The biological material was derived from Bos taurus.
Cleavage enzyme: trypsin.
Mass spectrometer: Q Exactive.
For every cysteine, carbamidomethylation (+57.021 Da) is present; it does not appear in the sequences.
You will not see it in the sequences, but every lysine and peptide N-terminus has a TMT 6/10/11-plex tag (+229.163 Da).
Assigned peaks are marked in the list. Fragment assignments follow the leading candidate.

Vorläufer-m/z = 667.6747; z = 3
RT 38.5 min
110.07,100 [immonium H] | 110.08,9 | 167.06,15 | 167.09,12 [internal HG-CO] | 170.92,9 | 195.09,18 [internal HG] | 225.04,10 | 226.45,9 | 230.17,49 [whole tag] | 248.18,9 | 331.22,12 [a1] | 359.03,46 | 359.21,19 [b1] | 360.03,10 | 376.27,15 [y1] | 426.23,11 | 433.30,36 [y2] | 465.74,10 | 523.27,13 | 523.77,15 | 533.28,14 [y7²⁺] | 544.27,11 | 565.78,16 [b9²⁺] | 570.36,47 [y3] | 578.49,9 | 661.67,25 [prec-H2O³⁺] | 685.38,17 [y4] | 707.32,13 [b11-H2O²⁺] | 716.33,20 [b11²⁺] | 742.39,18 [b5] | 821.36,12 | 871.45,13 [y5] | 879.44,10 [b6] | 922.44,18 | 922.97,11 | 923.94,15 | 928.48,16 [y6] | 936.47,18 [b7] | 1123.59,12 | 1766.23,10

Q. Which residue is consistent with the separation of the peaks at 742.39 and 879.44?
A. Here the gap is 137.05, a match for histidine (H) with its residue mass of 137.06.

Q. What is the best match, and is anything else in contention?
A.
- EQGPTHGHGWDHGK 99%

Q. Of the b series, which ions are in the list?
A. b1, b5, b6, b7, b9 and b11.

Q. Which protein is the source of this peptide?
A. Kininogen-2 (KNG2, P01045), residues 419 to 432 (shared; other genes: 1).